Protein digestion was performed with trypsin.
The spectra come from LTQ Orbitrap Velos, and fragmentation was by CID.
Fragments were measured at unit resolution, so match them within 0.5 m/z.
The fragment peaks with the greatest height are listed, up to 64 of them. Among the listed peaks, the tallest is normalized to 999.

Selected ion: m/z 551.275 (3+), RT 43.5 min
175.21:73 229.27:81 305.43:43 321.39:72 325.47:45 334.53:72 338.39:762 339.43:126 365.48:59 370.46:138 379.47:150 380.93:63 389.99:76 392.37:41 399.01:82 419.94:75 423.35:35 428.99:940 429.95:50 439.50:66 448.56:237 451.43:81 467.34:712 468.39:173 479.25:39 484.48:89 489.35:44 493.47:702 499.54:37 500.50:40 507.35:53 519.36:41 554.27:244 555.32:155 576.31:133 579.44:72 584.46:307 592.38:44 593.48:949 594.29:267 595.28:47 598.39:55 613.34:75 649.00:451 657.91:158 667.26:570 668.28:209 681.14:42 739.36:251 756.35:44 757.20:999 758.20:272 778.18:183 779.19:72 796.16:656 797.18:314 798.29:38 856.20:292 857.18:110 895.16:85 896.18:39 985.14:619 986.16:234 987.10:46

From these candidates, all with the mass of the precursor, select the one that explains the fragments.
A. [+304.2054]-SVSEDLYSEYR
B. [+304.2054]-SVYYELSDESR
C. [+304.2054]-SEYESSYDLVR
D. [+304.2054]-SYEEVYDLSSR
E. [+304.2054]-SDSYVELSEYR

Answer: E

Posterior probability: 99%
Interpreted peaks: 175.21 [y1], 338.39 [y2], 399.01 [y6++], 428.99 [b5++], 448.56 [y7++], 467.34 [y3], 468.39 [y3 13C], 479.25 [a2], 493.47 [b6++], 507.35 [b2], 554.27 [y4], 576.31 [b3-H2O], 584.46 [b8-H2O++], 593.48 [b8++], 649.00 [b9-H2O++], 657.91 [b9++], 667.26 [y5], 668.28 [y5 13C], 739.36 [b10++ or b4-H2O], 757.20 [b4], 758.20 [b4 13C], 796.16 [y6], 797.18 [y6 13C], 856.20 [b5], 857.18 [b5 13C], 895.16 [y7], 896.18 [y7 13C]